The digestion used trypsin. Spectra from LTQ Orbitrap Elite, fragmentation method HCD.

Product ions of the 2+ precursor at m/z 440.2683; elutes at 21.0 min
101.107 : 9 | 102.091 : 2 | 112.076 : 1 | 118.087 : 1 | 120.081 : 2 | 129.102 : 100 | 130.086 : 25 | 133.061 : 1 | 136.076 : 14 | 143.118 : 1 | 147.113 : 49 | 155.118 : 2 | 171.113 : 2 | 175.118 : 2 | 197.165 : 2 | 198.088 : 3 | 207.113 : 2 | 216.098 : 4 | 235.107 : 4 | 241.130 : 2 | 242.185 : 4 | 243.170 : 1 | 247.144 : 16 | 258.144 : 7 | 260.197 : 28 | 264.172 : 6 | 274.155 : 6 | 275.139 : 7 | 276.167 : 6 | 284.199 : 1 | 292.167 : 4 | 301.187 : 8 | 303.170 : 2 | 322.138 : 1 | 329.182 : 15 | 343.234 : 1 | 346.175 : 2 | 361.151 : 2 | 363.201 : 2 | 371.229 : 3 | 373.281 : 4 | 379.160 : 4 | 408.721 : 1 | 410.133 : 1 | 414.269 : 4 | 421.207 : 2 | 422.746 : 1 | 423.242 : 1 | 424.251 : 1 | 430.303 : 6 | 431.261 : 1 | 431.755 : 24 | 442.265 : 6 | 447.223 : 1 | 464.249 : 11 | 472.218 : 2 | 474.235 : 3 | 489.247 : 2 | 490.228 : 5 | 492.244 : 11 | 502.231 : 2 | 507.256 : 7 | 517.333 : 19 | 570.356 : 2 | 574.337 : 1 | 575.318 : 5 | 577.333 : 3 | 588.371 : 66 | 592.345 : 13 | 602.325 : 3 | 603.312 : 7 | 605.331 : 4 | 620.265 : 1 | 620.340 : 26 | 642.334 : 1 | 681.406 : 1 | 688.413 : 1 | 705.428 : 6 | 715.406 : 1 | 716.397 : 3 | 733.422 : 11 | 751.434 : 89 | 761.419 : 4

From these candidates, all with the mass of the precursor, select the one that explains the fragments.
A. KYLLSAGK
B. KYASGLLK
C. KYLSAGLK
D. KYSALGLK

Choose B, KYASGLLK. Matched b and y fragment ions: 5 for A, 12 for B, 7 for C and 8 for D.

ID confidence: secure, 99%
Labelled peaks: 101.107 [a1+], 129.102 [y1-H2O+], 130.086 [y1-NH3+], 136.076 [imm Y], 143.118 [internal-GL-CO], 147.113 [y1+], 171.113 [internal-GL], 198.088 [internal-ASG-H2O], 207.113 [internal-YA-CO], 216.098 [internal-ASG], 235.107 [internal-YA], 242.185 [y2-H2O+], 243.170 [y2-NH3+], 258.144 [internal-SGL], 260.197 [y2+], 264.172 [a2+], 274.155 [b2-H2O+], 275.139 [b2-NH3+], 292.167 [b2+], 322.138 [internal-YAS], 329.182 [internal-ASGL], 346.175 [b3-NH3+], 363.201 [b3+], 371.229 [internal-SGLL], 373.281 [y3+], 379.160 [internal-YASG], 430.303 [y4+], 431.261 [precursor-H2O++], 431.755 [precursor-NH3++], 489.247 [b5-H2O+], 490.228 [b5-NH3+], 507.256 [b5+], 517.333 [y5+], 570.356 [y6-H2O+], 588.371 [y6+], 592.345 [a6+], 602.325 [b6-H2O+], 603.312 [b6-NH3+], 620.340 [b6+], 705.428 [a7+], 716.397 [b7-NH3+], 733.422 [b7+], 751.434 [y7+]